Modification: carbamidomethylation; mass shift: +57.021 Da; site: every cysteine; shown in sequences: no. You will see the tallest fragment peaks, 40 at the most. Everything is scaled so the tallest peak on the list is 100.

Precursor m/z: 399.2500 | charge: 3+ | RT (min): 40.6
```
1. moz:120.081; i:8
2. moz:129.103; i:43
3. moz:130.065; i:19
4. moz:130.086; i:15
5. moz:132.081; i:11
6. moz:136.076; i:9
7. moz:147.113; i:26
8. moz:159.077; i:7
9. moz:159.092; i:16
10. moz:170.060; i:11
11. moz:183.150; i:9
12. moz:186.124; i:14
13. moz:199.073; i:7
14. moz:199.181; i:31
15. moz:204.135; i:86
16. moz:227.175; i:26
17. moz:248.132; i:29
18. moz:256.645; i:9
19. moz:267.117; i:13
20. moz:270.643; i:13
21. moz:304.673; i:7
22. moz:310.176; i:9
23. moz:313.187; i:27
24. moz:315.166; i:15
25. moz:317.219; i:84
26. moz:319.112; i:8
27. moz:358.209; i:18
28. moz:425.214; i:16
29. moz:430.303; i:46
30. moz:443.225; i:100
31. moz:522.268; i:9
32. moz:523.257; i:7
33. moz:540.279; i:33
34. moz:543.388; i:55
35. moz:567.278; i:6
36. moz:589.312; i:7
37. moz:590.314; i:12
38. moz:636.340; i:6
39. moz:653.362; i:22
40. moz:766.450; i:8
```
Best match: N[+0.9840]AKQPLLIIGK [0.85]; else NAKQ[+0.9840]PLLIIGK [0.05]
These differ only in where the modification sits.
Modifications: deamidation on N1
Error: -4.5 ppm
Protein match: 2-hydroxyacyl-CoA lyase 1 (HACL1, Q9UJ83)
Location: 212-222
Measured neutral mass: 1194.728 Da
Order taken from the database: N1-K3
Peak assignments for the first candidate:
* 443.225 = b4
* 204.135 = y2
* 317.219 = y3
* 543.388 = y5
* 430.303 = y4
* 129.103 = y1-H2O
* 540.279 = b5
* 199.181 = int LL-CO
* 227.175 = int LL
* 147.113 = y1
* 653.362 = b6
* 425.214 = b4-H2O
* 130.086 = y1-NH3
* 315.166 = b3
* 186.124 = y2-H2O
* 270.643 = b5++
* 522.268 = b5-H2O
* 766.450 = b7
* 159.077 = a2
* 523.257 = b5-NH3
* 636.340 = b6-NH3

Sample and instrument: Sample: Homo sapiens. Protease: trypsin. Fragment ions were generated by HCD.